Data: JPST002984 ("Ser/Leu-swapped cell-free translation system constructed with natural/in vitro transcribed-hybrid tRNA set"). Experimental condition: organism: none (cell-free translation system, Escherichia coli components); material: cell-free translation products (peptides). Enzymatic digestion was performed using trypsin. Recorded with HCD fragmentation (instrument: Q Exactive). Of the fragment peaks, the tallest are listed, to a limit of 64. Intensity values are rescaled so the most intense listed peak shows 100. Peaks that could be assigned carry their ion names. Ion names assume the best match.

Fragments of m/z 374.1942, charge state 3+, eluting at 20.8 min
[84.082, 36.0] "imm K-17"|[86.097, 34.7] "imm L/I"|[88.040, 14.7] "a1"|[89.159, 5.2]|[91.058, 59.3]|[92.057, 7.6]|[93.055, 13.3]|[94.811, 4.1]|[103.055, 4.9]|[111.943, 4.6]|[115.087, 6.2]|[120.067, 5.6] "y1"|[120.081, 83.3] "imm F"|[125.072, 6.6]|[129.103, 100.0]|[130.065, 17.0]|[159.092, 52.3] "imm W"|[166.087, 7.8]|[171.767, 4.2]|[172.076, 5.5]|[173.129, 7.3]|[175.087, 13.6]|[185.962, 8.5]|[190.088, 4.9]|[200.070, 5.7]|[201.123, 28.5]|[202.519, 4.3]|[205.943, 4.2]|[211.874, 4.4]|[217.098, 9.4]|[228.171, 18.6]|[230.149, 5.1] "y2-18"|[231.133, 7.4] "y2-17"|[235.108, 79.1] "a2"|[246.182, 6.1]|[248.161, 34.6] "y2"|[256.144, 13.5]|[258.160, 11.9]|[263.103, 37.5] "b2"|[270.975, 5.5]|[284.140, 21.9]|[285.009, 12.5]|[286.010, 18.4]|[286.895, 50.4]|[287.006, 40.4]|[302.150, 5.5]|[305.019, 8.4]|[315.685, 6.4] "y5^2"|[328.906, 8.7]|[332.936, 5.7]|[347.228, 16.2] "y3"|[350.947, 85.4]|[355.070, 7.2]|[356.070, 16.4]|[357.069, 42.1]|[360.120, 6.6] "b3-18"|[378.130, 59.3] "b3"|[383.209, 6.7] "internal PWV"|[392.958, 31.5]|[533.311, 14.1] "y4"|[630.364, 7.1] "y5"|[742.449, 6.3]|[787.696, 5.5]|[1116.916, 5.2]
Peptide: DFDLPWVKT
Certainty: 99%
Modifications: none
Precursor error: +0.6 ppm
Matched intensity: 40%
Cleavages seen: 7 of 8
Order not shown by the fragments: D1-F2